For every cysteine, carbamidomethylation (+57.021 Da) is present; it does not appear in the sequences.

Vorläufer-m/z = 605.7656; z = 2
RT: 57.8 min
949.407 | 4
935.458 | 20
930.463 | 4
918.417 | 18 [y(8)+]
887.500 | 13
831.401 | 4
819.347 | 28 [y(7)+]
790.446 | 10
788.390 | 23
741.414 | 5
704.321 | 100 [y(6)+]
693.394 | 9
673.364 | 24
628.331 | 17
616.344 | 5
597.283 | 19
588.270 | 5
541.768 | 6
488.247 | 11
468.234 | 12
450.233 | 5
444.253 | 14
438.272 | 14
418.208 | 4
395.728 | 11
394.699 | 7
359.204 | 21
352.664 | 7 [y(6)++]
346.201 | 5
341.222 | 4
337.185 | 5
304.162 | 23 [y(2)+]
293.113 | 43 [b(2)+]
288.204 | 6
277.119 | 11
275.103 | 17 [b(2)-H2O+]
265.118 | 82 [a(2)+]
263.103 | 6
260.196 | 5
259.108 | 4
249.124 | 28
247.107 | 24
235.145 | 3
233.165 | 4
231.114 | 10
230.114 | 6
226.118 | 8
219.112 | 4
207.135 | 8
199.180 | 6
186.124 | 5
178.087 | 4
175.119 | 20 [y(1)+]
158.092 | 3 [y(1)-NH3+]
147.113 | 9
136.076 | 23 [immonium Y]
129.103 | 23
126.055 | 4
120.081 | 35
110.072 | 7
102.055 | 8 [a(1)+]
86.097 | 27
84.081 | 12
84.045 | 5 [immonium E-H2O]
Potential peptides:
1. [Acetyl]-SYVDPSTDER: near certain, 99%
PTMs: acetylation on the N-terminus; Molecular formula: C50H75N13O22; Monoisotopic mass: 1209.5150 Da; Precursor error: +1.4 ppm; Matched intensity: 41%; Protein: Plectin (PLEC, Q15149)

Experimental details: The material is from Homo sapiens. Conditions of this sample: strain: OVISE; material: cultured cells; genotype: ARID1A mutant with tet-inducible wild-type ARID1A; treatment: doxycycline (ARID1A induction); dose: 1 µg/ml; time: 96 h; medium: RPMI 1640 with 10% fetal calf serum. Proteolytic enzyme: trypsin. Fragmentation: HCD.